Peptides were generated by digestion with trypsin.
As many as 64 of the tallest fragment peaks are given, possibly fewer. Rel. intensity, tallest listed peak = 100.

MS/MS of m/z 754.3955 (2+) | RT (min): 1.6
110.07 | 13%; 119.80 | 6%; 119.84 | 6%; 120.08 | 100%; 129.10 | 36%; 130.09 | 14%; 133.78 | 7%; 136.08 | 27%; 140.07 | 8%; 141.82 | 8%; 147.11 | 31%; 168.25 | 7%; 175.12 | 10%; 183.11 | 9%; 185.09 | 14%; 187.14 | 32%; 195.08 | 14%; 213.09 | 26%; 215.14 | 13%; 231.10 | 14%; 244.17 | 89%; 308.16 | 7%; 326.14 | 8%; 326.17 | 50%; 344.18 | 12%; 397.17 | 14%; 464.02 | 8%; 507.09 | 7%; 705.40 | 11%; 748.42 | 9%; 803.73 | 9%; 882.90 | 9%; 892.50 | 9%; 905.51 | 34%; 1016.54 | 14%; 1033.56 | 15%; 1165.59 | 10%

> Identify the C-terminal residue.
Lysine [K].

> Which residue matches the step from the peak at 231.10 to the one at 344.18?
Here the gap is 113.08, a match for leucine or isoleucine (L/I) with its residue mass of 113.08.

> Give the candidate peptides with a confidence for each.
ETLMQSLFNSIPK
ID confidence: 99%
Close rivals: none close

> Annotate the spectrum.
F immonium (120.08), y2 (244.17), b3-H2O (326.17), y1-H2O (129.10), y8 (905.51), int TL-CO (187.14), y1 (147.11), b2-H2O (213.09), y9 (1033.56), y9-NH3 (1016.54), b2 (231.10), y1-NH3 (130.09), int TL (215.14), b3 (344.18), y6 (705.40)